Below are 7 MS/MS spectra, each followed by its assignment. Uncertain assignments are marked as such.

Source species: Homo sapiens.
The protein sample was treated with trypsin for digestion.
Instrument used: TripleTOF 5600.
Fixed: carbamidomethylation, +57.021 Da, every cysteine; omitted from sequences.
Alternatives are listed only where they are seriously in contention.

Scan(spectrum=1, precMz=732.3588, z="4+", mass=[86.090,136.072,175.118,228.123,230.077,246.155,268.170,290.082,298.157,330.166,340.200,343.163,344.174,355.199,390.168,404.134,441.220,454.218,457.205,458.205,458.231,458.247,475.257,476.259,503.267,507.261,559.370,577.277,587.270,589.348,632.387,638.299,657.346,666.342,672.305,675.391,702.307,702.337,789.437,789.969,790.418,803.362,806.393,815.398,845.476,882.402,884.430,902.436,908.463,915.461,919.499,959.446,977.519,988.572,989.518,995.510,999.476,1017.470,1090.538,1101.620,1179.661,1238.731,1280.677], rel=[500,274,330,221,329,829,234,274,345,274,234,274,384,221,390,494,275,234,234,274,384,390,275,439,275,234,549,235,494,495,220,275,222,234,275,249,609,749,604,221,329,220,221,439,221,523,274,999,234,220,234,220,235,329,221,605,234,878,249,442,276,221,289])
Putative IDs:
1. YPNKYESIIATLCENLDSLDEPDAR (confidence 0.90)
Explained intensity: 28% | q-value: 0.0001
Ions assigned: 175.118 [y1]; 246.155 [y2]; 458.231 [y4]; 587.270 [y5]; 702.307 [y6]; 815.398 [y7]; 902.436 [y8]; 503.267 [b4]; 882.402 [b7]; 1280.677 [b11]; 1090.538 [b9-18]; 330.166 [int(ESI)]; 340.200 [int(PNK)]; 343.163 [int(NLD)]

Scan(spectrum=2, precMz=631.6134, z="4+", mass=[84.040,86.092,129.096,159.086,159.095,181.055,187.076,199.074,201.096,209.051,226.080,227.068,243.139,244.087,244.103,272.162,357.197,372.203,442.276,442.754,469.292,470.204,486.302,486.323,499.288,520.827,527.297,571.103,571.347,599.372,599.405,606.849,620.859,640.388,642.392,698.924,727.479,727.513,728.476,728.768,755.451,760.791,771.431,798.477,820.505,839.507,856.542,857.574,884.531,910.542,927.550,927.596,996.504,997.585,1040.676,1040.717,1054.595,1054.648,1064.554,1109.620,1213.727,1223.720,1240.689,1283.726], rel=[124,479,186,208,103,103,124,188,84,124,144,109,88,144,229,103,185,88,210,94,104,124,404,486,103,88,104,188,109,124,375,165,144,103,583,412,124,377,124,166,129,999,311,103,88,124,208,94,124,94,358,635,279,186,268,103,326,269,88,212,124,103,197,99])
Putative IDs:
1. ENPFLRQELLGWLAEKLPTLR (confidence 0.90)
Explained intensity: 32% | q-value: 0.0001
Ions assigned: 486.302 [y4]; 727.479 [y6]; 856.542 [y7]; 927.550 [y8]; 520.827 [y9^2]; 1283.726 [y11]; 698.924 [y12^2]; 755.451 [y13^2]; 760.791 [y19^3]; 1240.689 [b10]; 839.507 [y7-17]; 910.542 [y8-17]; 226.080 [b2-18]; 227.068 [b2-17]; 470.204 [b4-18]; 996.504 [b8-18]; 1109.620 [b19-18^2]; 527.297 [int(LRQE)]

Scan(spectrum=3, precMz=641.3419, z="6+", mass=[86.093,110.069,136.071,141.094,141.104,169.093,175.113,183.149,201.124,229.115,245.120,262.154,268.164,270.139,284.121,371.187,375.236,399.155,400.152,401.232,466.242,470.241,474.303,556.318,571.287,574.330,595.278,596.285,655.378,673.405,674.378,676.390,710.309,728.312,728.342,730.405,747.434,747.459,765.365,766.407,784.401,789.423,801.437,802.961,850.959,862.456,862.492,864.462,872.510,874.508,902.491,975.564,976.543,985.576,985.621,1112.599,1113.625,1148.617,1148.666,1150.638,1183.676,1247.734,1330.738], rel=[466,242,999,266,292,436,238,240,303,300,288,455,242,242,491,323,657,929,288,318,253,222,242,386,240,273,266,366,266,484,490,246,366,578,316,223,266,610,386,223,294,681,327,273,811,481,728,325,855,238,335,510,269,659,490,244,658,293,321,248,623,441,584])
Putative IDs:
1. KGSITSVQAIYVPADDLTDPAPATTFAHLDATTVLSR (confidence 0.90)
Explained intensity: 33% | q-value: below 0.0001
Ions assigned: 262.154 [y2]; 375.236 [y3]; 474.303 [y4]; 676.390 [y6]; 747.434 [y7]; 862.456 [y8]; 975.564 [y9]; 1112.599 [y10]; 850.959 [y16^2]; 574.330 [b6]; 801.437 [b8]; 401.232 [b8^2]; 985.576 [b10]; 1148.617 [b11]; 245.120 [y2-17]; 730.405 [y7-17]; 556.318 [b6-18]; 655.378 [b7-18]; 268.164 [int(VPA)]; 399.155 [int(PADD)]; 110.069 [immonium H]

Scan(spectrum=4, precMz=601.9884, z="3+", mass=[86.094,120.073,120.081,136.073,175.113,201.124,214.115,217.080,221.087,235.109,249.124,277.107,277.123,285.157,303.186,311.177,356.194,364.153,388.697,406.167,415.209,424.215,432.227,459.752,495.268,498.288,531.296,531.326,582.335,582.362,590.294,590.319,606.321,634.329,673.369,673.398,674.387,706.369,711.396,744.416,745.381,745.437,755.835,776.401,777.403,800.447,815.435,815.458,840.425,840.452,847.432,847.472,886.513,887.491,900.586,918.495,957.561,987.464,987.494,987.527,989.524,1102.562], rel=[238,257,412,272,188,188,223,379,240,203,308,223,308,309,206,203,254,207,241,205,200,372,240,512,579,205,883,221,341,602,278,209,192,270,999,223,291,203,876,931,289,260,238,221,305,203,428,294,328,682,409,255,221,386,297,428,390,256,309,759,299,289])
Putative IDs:
1. YGLSAAAAAAAAAAAAVEQR (confidence 0.90)
Explained intensity: 28% | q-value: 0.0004
Ions assigned: 303.186 [y2]; 432.227 [y3]; 531.296 [y4]; 673.369 [y6]; 744.416 [y7]; 815.435 [y8]; 634.329 [b7]; 776.401 [b9]; 847.432 [b10]; 918.495 [b11]; 989.524 [b12]; 285.157 [int(AAAA)]; 136.073 [immonium Y]

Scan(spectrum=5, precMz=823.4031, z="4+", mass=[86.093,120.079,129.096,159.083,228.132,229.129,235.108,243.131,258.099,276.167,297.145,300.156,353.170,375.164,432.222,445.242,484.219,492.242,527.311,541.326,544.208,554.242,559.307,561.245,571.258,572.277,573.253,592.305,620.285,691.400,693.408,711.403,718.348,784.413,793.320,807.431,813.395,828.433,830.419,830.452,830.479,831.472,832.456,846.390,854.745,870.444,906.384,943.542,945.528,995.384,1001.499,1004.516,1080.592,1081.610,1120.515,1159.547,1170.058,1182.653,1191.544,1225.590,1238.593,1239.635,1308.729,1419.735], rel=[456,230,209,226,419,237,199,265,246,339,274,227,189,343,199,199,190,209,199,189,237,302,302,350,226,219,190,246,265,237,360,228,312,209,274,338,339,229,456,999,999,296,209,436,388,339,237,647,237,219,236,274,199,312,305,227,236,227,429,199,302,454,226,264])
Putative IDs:
1. LNLSVTTPYNADFDGDEMNLHLPQSLETR (confidence 0.60)
Ions assigned: 276.167 [y2]; 830.452 [y7]; 943.542 [y8]; 1080.592 [y9]; 784.413 [y13^2]; 870.444 [y15^2]; 854.745 [y22^3]; 228.132 [b2]; 527.311 [b5]; 813.395 [y7-17]; 711.403 [b7-18]; 120.079 [immonium F]

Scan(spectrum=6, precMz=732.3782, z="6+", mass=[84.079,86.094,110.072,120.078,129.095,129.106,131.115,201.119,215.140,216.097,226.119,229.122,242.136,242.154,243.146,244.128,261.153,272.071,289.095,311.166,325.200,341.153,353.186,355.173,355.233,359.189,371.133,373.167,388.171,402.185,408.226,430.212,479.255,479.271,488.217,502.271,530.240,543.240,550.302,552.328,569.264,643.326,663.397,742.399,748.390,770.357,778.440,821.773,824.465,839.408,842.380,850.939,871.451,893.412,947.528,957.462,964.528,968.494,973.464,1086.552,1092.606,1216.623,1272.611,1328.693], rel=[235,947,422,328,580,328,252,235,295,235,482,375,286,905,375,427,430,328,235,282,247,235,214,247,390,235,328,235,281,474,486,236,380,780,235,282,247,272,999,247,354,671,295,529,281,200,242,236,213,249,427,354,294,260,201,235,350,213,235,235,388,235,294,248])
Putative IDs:
1. LQIQCVVEDDKVGTDLLEEEITKFEEHVQSVDIAAFNK (confidence 0.90)
Explained intensity: 41% | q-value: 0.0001
Ions assigned: 261.153 [y2]; 408.226 [y3]; 479.255 [y4]; 550.302 [y5]; 964.528 [y9]; 1328.693 [y12]; 1216.623 [y32^3]; 242.154 [b2]; 355.233 [b3]; 643.326 [b5]; 742.399 [b6]; 243.146 [y2-18]; 244.128 [y2-17]; 402.185 [int(IQC)]; 488.217 [int(CVVE)]; 530.240 [int(QIQC)]; 86.094 [immonium L/I]; 110.072 [immonium H]; 120.078 [immonium F]

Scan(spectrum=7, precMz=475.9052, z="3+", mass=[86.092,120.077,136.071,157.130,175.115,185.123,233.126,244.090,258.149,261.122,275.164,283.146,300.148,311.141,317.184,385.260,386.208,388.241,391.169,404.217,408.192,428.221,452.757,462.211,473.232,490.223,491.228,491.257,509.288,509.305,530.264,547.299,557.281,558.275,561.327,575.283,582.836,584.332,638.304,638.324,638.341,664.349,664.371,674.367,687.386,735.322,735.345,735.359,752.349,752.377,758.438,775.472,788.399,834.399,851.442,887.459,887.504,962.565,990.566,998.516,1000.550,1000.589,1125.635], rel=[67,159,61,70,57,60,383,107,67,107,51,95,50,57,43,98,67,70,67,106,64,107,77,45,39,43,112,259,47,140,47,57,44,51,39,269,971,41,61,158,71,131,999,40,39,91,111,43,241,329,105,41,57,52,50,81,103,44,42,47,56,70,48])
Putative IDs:
1. ALDQFVNFSEQK (confidence 0.90)
Explained intensity: 25% | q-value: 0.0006
Ions assigned: 404.217 [y3]; 491.257 [y4]; 638.324 [y5]; 752.349 [y6]; 851.442 [y7]; 998.516 [y8]; 428.221 [b4]; 575.283 [b5]; 674.367 [b6]; 788.399 [b7]; 258.149 [y2-17]; 386.208 [y3-18]; 473.232 [y4-18]; 311.141 [y5-17^2]; 735.322 [y6-17]; 834.399 [y7-17]; 491.228 [y8-17^2]; 557.281 [b5-18]